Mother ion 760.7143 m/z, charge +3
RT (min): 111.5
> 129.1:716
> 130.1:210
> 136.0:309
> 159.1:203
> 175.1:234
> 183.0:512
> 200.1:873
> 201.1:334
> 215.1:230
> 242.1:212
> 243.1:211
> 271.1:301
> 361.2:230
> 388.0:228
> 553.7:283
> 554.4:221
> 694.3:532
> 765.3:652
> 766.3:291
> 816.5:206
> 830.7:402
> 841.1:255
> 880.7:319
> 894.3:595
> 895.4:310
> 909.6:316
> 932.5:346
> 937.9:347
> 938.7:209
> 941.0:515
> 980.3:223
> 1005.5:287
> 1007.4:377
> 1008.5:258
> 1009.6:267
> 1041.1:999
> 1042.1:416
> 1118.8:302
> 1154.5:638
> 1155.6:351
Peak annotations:
175.1,y1 +R
361.2,y2 +W
694.3,y5 +GFE
765.3,y6 +A
894.3,y7 +E
1007.4,y8 +I
1154.5,y9 +F
841.1,y14²⁺
941.0,y16²⁺ +AE
1005.5,y17²⁺ +E
1041.1,y18²⁺ +A
200.1,b2 +AQ
271.1,b3 +A
183.0,b2-NH3
159.1,W immonium
766.3,y6 M+1
895.4,y7 M+1
1008.5,y8 M+1
1155.6,y9 M+1
Candidate: AQAEAEGLDKIFIEAGFEWR
Confidence: 99%
Mods: none
Molecular formula: C104H154N26O32
Matched intensity: 57%
Neutral mass: 2279.121 Da
Stretches of unproven order: A1-Q2, A5-E6, G7-I11, G16-E18

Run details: Proteins were cut into peptides with trypsin. The mass spectrometer used was Orbitrap Fusion, with HCD as the fragmentation method. MS2 resolution: low (0.5 m/z tolerance).